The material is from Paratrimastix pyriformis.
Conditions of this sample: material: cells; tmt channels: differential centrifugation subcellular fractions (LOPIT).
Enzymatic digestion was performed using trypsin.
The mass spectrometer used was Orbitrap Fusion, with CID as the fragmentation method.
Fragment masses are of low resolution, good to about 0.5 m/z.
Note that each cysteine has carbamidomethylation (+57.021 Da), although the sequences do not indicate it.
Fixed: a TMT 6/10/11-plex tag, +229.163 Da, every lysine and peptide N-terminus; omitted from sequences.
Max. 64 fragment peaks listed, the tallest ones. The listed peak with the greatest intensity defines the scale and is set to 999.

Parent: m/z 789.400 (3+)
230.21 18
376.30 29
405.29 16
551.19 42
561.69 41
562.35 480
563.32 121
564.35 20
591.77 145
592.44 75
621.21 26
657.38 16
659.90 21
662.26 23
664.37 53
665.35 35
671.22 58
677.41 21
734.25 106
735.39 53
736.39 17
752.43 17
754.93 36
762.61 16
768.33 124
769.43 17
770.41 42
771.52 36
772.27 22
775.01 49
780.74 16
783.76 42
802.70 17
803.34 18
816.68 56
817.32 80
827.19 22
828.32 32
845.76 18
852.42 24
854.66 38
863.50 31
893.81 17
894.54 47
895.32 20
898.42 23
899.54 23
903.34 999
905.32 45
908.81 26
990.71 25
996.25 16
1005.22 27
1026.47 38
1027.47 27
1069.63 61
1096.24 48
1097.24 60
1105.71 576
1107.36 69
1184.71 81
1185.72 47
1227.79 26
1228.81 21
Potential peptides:
1. GTYIYANGDRYEGDWK, very strong
Modified residues: only the fixed ones
Share of listed intensity explained: 55%
Backbone bonds with an ion: 12 of 15
Protein match: Phosphatidylinositol-4-phosphate 5-kinase (PAPYR_4355, A0ABQ8UMC9)
Taxon: Paratrimastix pyriformis
Peak identities: {"376.30": "y1", "551.19": "b3", "562.35": "y2", "563.32": "y2 isotope", "591.77": "y7 2+", "664.37": "b4", "677.41": "y3", "734.25": "y4", "735.39": "y4 isotope", "770.41": "y11 2+", "817.32": "b12 2+", "863.50": "y5", "898.42": "b6", "903.34": "b14 2+", "1026.47": "y6", "1027.47": "y6 isotope", "1069.63": "b8", "1184.71": "b9", "1185.72": "b9 isotope"}